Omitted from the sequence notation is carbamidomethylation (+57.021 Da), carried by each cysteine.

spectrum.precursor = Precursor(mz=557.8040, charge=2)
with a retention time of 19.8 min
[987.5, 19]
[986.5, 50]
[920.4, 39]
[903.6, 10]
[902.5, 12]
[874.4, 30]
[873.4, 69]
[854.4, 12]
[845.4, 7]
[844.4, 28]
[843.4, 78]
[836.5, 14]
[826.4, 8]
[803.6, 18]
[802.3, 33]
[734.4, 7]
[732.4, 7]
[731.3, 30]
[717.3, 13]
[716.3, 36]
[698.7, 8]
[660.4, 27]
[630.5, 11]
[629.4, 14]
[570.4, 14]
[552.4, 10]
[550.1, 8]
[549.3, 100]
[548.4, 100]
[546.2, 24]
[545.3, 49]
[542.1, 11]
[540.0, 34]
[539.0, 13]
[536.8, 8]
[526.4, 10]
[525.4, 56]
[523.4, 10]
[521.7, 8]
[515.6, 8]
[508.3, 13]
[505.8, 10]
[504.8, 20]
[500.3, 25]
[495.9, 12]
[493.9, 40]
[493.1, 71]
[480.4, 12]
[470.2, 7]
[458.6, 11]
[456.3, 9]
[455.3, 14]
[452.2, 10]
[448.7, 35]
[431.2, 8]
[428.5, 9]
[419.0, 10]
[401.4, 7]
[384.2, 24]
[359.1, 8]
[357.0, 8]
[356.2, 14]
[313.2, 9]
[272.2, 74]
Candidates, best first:
* KLAAADSGEPR (99%)
Formula: C46H79N15O17
Calculated mass: 1113.5778 Da
Mass error: +14.0 ppm
Explained intensity: 44%
Cleavages seen: 8 of 10
Observed mass: 1113.593 Da
Residues whose order the peaks leave open: S7-G8, P10-R11
Peak annotations: 272.2 y2, 401.4 y3, 545.3 y5, 731.3 y7, 802.3 y8, 873.4 y9, 986.5 y10, 313.2 b3, 455.3 b5, 570.4 b6, 843.4 b9, 826.4 b9-NH3, 356.2 a4, 384.2 b4 or y3-NH3, 548.4 precursor-H2O(2+), 732.4 y7 13C, 844.4 b9 13C, 874.4 y9 13C, 987.5 y10 13C

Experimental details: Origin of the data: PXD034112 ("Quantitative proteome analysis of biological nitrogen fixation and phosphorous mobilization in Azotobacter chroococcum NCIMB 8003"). Experimental condition: organism: Azotobacter chroococcum; strain: NCIMB 8003; material: cells. The proteins were cleaved with trypsin. Acquired on Orbitrap Fusion with CID. The fragment scans are low resolution (about ±0.5 m/z).